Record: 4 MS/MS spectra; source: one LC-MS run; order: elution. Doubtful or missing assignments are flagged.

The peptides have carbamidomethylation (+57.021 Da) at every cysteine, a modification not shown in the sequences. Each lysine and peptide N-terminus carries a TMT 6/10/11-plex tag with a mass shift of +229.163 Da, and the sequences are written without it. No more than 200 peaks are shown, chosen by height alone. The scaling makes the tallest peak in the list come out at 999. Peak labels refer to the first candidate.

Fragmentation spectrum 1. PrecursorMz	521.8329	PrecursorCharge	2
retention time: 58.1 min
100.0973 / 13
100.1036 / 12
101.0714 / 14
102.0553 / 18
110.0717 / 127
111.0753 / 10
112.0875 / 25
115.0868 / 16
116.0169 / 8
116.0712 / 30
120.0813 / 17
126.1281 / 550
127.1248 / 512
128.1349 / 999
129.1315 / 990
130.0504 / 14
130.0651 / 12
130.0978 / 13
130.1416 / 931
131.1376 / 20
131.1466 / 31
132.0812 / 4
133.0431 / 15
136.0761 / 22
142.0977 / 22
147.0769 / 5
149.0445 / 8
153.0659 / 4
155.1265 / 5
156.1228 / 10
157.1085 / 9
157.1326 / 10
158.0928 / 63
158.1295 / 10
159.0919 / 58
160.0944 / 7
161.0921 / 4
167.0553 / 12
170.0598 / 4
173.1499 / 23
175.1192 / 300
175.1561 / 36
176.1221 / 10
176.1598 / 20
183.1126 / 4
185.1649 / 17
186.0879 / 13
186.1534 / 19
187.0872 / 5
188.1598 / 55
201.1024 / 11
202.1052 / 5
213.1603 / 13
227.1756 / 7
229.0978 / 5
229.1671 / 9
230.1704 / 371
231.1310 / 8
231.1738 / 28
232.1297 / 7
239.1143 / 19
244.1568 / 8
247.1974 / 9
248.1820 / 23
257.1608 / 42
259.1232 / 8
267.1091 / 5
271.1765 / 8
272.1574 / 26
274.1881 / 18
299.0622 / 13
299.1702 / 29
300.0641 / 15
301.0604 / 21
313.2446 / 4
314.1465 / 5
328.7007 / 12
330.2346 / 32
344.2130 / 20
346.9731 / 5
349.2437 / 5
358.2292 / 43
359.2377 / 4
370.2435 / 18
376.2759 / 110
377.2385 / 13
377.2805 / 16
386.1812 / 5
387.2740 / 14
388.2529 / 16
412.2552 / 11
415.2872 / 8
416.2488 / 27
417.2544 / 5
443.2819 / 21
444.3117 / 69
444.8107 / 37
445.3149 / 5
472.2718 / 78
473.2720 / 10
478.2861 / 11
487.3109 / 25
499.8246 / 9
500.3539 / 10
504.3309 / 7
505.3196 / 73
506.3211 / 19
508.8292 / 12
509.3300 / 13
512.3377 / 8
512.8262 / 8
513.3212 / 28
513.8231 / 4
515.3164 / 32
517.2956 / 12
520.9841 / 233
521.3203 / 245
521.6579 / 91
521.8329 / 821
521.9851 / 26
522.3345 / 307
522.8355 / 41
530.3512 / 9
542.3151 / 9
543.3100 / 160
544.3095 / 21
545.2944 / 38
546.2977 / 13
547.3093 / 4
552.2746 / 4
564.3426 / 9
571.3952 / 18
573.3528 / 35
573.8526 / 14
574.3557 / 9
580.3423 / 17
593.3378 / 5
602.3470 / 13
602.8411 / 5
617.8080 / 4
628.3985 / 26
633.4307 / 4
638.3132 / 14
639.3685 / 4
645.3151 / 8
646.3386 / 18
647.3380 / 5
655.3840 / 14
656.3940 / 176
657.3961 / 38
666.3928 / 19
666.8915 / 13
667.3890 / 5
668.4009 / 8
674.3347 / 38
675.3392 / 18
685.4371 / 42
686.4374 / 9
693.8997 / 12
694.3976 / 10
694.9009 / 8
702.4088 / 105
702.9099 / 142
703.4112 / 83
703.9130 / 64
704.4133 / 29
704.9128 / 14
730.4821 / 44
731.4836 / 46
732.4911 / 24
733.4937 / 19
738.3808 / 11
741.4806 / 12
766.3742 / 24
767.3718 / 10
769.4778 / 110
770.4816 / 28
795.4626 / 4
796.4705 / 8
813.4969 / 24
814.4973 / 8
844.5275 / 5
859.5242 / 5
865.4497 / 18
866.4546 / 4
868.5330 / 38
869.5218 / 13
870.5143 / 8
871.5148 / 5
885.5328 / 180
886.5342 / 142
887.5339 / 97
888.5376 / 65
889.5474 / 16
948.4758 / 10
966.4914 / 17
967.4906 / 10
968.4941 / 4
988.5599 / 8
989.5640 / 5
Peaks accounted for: none made
Matches: unknown

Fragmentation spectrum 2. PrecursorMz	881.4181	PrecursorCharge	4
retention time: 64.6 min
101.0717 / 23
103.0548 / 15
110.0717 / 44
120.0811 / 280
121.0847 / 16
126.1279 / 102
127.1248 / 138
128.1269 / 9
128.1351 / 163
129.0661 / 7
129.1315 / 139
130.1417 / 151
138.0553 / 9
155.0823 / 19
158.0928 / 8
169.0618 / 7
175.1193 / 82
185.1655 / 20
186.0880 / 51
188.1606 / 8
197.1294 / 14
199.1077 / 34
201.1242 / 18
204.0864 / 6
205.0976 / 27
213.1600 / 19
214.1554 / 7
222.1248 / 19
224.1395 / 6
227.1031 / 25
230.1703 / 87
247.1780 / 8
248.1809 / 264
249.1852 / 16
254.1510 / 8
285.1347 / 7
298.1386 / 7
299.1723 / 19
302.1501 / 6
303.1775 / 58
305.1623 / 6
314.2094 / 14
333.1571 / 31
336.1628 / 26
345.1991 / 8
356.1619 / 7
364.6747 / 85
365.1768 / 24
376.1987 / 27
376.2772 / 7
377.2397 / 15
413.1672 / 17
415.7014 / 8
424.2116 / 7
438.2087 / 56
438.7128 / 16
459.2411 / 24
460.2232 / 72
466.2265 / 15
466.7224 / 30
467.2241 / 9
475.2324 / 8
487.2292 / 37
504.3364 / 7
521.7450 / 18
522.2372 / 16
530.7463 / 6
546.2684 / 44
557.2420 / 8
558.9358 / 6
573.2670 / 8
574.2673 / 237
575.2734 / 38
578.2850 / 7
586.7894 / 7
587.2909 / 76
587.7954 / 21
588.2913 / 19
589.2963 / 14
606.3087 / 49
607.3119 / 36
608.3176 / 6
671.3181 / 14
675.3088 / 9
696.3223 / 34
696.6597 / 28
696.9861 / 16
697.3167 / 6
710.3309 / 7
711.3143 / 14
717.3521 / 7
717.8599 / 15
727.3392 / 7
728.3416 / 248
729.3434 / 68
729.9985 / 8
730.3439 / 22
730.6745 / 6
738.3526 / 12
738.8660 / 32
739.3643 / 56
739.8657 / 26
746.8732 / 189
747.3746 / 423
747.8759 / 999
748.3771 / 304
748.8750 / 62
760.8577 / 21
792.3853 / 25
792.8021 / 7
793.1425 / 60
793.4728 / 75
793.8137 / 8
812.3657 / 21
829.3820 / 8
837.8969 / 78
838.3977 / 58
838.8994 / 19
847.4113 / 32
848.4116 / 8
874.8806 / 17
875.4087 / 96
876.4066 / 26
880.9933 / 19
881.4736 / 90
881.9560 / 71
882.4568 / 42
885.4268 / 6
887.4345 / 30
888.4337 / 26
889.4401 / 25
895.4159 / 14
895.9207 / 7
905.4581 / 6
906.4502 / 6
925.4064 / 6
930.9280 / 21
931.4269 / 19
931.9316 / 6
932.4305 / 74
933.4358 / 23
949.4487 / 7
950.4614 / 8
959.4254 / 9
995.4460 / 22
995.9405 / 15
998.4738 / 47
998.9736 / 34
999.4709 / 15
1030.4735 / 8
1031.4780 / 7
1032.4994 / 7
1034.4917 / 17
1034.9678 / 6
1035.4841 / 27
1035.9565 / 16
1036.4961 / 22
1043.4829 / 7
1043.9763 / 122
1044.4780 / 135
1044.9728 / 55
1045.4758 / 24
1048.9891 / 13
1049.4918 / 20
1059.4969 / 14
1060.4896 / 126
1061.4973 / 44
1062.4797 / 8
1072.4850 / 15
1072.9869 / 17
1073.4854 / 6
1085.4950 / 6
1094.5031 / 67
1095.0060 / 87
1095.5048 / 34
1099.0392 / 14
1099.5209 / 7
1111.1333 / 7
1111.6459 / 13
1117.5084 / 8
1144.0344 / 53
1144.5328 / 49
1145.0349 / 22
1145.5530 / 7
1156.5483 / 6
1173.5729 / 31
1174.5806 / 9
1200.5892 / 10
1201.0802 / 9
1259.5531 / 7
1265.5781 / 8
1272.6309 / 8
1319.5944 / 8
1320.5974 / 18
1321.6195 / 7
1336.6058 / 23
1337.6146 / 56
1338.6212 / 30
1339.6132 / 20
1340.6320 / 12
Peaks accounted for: none made
Matches: unknown

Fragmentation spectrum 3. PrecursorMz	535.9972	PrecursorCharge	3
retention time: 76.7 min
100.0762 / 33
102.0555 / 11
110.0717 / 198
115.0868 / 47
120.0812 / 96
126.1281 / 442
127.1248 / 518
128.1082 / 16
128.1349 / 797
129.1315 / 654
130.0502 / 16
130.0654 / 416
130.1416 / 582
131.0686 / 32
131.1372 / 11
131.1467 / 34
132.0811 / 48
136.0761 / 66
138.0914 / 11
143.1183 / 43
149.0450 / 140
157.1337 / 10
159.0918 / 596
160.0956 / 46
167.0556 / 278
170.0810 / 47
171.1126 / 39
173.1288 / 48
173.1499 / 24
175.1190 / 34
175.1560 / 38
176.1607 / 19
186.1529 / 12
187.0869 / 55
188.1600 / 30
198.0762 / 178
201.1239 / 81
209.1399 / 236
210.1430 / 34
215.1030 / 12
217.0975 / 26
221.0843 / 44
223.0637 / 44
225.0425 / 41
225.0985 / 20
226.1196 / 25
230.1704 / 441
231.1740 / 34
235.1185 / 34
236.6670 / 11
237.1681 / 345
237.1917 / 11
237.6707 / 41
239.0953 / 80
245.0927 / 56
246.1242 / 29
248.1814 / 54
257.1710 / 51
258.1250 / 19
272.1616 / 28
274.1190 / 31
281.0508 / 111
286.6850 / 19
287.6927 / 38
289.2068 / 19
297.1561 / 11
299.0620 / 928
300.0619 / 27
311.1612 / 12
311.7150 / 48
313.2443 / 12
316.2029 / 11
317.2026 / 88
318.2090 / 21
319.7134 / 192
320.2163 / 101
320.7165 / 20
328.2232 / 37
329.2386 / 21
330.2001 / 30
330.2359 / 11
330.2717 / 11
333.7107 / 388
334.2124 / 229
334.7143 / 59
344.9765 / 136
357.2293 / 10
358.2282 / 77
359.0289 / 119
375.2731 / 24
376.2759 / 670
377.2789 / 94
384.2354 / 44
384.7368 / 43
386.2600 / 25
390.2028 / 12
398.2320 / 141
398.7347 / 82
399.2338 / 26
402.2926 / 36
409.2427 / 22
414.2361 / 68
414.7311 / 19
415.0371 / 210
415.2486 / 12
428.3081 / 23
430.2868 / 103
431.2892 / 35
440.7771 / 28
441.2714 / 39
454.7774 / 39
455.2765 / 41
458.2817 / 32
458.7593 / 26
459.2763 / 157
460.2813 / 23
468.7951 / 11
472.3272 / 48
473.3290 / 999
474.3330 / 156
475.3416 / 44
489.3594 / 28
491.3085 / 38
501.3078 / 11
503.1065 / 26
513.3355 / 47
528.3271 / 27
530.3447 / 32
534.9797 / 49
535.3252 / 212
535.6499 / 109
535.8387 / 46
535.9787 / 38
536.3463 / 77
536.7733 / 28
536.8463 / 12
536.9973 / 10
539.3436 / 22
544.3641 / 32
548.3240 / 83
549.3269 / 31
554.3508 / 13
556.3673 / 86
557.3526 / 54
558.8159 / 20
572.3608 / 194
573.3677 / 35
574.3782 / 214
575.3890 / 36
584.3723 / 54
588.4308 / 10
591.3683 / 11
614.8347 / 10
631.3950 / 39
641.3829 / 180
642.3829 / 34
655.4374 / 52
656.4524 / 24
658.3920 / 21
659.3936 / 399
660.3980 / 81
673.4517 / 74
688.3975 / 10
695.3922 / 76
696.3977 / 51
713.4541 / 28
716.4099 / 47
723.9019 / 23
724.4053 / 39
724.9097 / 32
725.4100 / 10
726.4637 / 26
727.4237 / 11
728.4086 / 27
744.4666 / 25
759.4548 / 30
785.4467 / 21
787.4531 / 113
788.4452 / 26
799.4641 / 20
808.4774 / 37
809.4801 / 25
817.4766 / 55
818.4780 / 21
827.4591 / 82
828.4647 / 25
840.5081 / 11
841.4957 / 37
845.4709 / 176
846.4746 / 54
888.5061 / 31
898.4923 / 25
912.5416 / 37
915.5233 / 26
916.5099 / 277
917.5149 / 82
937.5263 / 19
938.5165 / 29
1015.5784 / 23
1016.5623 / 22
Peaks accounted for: none made
Matches: not identified

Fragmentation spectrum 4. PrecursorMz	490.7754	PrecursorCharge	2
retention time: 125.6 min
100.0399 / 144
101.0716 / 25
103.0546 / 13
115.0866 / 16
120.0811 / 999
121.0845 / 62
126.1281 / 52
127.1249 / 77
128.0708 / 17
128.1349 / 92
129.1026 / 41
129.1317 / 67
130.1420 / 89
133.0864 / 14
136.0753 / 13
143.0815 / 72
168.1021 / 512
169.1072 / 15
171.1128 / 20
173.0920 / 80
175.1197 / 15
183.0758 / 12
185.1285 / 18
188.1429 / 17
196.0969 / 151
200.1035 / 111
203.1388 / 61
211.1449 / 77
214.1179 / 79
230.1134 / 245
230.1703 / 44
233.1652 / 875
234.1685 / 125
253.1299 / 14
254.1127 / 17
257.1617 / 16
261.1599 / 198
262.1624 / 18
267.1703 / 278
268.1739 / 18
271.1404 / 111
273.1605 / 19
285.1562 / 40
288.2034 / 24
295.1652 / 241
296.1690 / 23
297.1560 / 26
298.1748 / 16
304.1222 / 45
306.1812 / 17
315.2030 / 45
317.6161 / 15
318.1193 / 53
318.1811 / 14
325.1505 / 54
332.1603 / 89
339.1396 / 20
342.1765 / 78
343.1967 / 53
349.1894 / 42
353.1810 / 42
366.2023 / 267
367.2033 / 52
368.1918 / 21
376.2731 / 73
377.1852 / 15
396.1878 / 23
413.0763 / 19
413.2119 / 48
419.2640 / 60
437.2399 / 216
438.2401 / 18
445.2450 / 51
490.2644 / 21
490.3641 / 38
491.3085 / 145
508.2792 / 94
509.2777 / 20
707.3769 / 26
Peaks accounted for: none made
Matches: no reliable match

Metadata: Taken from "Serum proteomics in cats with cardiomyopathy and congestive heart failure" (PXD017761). organism=Felis catus. The sample: material: serum. Peptides were produced with trypsin as the protease. Source instrument: Q Exactive.